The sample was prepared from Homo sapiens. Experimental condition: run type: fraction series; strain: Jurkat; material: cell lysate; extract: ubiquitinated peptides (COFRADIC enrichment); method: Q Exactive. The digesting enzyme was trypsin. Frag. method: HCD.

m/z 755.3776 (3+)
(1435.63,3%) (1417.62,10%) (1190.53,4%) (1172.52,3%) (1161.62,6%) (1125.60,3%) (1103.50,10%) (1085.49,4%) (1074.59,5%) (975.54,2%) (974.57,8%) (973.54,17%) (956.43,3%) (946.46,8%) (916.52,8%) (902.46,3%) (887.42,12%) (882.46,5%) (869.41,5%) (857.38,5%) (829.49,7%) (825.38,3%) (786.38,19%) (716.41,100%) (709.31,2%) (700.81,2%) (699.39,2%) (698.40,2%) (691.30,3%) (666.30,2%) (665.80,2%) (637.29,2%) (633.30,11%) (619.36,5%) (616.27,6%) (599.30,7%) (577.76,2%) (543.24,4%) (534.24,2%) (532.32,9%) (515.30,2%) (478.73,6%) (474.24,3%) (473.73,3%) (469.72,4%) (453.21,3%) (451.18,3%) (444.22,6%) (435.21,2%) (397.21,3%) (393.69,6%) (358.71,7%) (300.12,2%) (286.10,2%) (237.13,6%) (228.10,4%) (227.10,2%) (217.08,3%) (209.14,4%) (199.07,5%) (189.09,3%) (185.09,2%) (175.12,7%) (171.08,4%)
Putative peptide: HVTDYK[+42.0106]TSESTGSLPSPFLR (0.99)
Calculated mass: 2263.1121 Da
Precursor error: -0.5 ppm
Explained intensity: 76%
Backbone bonds with an ion: 14 of 19
Organism: Homo sapiens
Neutral mass: 2263.111 Da
Marked peaks: internal TS-H2O (171.08) | y1 (175.12) | internal PS (185.09) | internal TS (189.09) | internal TD-H2O (199.07) | a2 (209.14) | internal TD (217.08) | b2 (237.13) | y6(2+) (358.71) | b6(2+) (393.69) | b7-H2O(2+) (435.21) | b7(2+) (444.22) | b4 (453.21) | b8-H2O(2+) (478.73) | y4-NH3 (515.30) | y4 (532.32) | b5 (616.27) | y5 (619.36) | b11-H2O(2+) (637.29) | b12-H2O(2+) (665.80) | b12-H2O(2+) isotope (666.30) | y6-H2O (698.40) | b13-H2O(2+) (709.31) | y6 (716.41) | b6 (786.38) | y7 (829.49) | b7-H2O (869.41) | b7 (887.42) | y8 (916.52) | y9 (973.54) | y10 (1074.59) | b9-H2O (1085.49) | b9 (1103.50) | y11 (1161.62) | b10-H2O (1172.52) | b10 (1190.53) | b13-H2O (1417.62) | b13 (1435.63)